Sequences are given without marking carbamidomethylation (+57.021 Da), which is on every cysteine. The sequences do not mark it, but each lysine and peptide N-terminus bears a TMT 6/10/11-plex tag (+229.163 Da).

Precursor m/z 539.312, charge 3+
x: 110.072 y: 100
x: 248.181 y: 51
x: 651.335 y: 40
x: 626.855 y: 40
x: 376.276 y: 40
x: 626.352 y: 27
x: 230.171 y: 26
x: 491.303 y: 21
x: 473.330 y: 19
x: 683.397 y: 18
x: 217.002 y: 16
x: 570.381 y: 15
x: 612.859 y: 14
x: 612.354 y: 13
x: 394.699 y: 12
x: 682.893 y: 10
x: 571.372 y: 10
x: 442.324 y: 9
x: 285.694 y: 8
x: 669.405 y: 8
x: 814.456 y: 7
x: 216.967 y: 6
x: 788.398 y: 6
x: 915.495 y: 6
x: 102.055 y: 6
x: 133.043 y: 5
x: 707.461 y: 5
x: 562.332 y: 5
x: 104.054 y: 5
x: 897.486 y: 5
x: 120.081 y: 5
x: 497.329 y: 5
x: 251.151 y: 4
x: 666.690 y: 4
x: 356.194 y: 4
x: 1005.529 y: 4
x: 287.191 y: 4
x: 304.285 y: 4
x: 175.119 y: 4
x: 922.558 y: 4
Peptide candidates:
1) IVEQDTMPPK, probability 0.99
Molecular formula: C66[13C]8H124N14[15N]2O21S; Calculated monoisotopic mass: 1614.9057 Da; Bonds covered: 7 of 9; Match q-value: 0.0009
Matched peaks:
x: 110.072 y: 100 id: unknown
x: 248.181 y: 51 id: unknown
x: 651.335 y: 40 id: unknown
x: 626.855 y: 40 id: unknown
x: 376.276 y: 40 id: y1
x: 626.352 y: 27 id: unknown
x: 230.171 y: 26 id: intact tag
x: 491.303 y: 21 id: unknown
x: 473.330 y: 19 id: y2
x: 683.397 y: 18 id: unknown
x: 217.002 y: 16 id: unknown
x: 570.381 y: 15 id: y3
x: 612.859 y: 14 id: unknown
x: 612.354 y: 13 id: unknown
x: 394.699 y: 12 id: unknown
x: 682.893 y: 10 id: unknown
x: 571.372 y: 10 id: b3
x: 442.324 y: 9 id: b2
x: 285.694 y: 8 id: y3^2+
x: 669.405 y: 8 id: unknown
x: 814.456 y: 7 id: b5
x: 216.967 y: 6 id: unknown
x: 788.398 y: 6 id: unknown
x: 915.495 y: 6 id: b6
x: 102.055 y: 6 id: imm E
x: 133.043 y: 5 id: unknown
x: 707.461 y: 5 id: unknown
x: 562.332 y: 5 id: unknown
x: 104.054 y: 5 id: imm M
x: 897.486 y: 5 id: b6-H2O
x: 120.081 y: 5 id: unknown
x: 497.329 y: 5 id: unknown
x: 251.151 y: 4 id: unknown
x: 666.690 y: 4 id: unknown
x: 356.194 y: 4 id: unknown
x: 1005.529 y: 4 id: unknown
x: 287.191 y: 4 id: unknown
x: 304.285 y: 4 id: unknown
x: 175.119 y: 4 id: unknown
x: 922.558 y: 4 id: unknown

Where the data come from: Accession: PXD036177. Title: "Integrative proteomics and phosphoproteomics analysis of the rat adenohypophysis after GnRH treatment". The sample analysed here came from Rattus norvegicus. Recorded for this sample: material: adenohypophysis; multiplexed conditions: negative control and GnRH (gonadorelin) treated. Enzyme used for proteolysis: trypsin. Instrument and fragmentation method: Q Exactive HF, HCD.